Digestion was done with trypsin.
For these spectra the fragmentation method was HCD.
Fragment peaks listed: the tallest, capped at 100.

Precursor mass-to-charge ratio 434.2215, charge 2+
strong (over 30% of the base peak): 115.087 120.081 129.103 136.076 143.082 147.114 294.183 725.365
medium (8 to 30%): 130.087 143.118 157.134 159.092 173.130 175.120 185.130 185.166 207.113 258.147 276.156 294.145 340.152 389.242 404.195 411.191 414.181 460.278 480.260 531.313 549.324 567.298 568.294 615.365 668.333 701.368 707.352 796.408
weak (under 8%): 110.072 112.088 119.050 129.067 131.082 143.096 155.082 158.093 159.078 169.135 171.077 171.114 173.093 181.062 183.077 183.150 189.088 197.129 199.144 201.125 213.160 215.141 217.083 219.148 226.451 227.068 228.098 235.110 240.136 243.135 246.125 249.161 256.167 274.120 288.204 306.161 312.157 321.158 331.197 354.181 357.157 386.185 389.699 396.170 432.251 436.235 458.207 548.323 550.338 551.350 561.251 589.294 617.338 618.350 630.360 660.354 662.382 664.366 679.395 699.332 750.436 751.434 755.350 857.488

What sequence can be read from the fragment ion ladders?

With a charge of 2+, the precursor at m/z 434.2215 amounts to 866.428 Da as a neutral molecule.

The y ladder begins at 19.018 (water plus a proton) and is read from the C-terminus:
y1 147.114: +128.096 = K
y2 294.183: +147.069 = F
y3 480.260: +186.077 = W
y4 567.298: +87.038 = S
y5 668.333: +101.035 = T
y6 725.365: +57.032 = G
y7 796.408: +71.043 = A
Gap from the last y ion to MH+: 71.03 = A

The matching sequence is AAGTSWFK, which has a calculated mass of 866.429 Da.

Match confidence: 99%
Labelled peaks: 115.087 a2, 143.082 b2, 725.365 y6, 147.114 y1, 120.081 imm. F, 129.103 y1-H2O, 294.183 y2, 130.087 y1-NH3, 159.092 imm. W, 796.408 y7, 480.260 y3, 567.298 y4, 707.352 y6-H2O, 668.333 y5, 354.181 y6-H2O++, 389.699 y7-H2O++